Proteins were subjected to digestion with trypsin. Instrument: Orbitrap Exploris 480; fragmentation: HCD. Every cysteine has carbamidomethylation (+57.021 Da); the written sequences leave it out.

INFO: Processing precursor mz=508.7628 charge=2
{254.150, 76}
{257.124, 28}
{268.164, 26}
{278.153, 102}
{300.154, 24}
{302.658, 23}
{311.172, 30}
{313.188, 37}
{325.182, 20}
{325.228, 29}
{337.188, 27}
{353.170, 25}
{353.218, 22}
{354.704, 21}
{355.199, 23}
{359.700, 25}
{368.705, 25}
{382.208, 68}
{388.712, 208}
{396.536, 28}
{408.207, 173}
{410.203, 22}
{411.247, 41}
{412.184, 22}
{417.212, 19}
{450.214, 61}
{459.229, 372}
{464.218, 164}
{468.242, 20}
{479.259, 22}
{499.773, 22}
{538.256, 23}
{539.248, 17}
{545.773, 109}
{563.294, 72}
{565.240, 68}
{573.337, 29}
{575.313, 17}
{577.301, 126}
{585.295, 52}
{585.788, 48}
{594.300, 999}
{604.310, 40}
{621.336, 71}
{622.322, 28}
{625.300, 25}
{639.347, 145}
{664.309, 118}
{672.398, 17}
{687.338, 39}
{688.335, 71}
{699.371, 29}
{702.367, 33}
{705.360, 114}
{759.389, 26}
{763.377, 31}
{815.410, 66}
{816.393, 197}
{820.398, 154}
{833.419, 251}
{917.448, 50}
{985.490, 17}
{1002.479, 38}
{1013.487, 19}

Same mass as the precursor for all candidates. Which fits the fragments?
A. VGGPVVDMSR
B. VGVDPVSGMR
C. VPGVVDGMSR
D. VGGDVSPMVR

C
Counting the matched b and y ions gives 3 for A, 4 for B, 9 for C and 2 for D.

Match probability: 99%
Peak annotations:
b3: 254.15
b4: 353.22
y4: 450.21
y9++: 459.23
y5: 565.24
y6: 664.31
y7: 763.38
y8: 820.40
y9: 917.45
Apparently also in the isolation window: AIQQLGEMK (2+), giving y2 278.15, b3 313.19, y4 464.22, y5 577.30, y6 705.36, y7 833.42